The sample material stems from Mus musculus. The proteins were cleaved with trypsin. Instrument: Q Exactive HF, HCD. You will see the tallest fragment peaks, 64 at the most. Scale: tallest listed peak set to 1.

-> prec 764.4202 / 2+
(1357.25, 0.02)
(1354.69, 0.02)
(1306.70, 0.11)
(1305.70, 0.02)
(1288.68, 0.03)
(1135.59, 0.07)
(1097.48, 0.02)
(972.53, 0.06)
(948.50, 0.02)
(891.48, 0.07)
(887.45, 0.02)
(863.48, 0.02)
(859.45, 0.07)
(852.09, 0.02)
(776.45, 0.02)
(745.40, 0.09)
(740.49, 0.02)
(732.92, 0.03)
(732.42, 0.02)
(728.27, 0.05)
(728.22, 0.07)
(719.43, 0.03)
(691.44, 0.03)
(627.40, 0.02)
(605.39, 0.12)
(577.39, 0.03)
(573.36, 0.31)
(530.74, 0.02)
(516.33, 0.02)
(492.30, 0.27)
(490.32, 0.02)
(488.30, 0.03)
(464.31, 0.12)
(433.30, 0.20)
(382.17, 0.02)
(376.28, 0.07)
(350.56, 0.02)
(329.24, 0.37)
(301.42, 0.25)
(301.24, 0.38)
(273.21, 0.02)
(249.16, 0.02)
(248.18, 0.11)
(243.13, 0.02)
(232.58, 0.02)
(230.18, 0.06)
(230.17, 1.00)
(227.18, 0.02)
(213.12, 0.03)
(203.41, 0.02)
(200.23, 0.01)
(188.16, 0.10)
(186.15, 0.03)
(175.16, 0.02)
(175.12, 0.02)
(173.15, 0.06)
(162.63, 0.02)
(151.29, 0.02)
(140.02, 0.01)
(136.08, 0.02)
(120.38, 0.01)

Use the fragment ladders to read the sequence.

Neutral mass 1526.826 Da (precursor m/z 764.4202, 2+).

b ladder as read from the N-terminus, with a proton (1.007) as the base:
b1 329.24: +328.23 = V with the terminal +229.16
b2 492.30: +163.06 = Y
b3 605.39: +113.09 = L/I
b4 719.43: +114.04 = N
b5 776.45: +57.02 = G
b6 891.48: +115.03 = D
b7 948.50: +57.02 = G
Remainder from the last b ion to MH+ minus water: 561.32 = a stretch that the mass alone does not identify

The steps fix [+229.1629]-VYLNGDG<561.32>, where a mass stands for residues that they leave open. Read L as L or I.

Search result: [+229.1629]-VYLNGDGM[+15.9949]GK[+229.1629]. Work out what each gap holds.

M[+15.9949]GK[+229.1629] accounts for the 561.32 gap (calc. 561.315).
The whole peptide comes to 1526.817 Da, against 1526.826 measured.

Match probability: 99%
Peaks accounted for:
immonium Y: 136.08
tag ion: 230.17
a1: 301.24
b1: 329.24
y1: 376.28
y2: 433.30
a2: 464.31
b2: 492.30
y3-CH4SO: 516.33
y4-CH4SO: 573.36
a3: 577.39
b3: 605.39
a4: 691.44
b4: 719.43
prec-CH4SO 2+: 732.42
prec-CH4SO 2+ isotope: 732.92
y6-CH4SO: 745.40
b5: 776.45
y7-CH4SO: 859.45
a6: 863.48
b6: 891.48
b7: 948.50
y8-CH4SO: 972.53
y9-CH4SO: 1135.59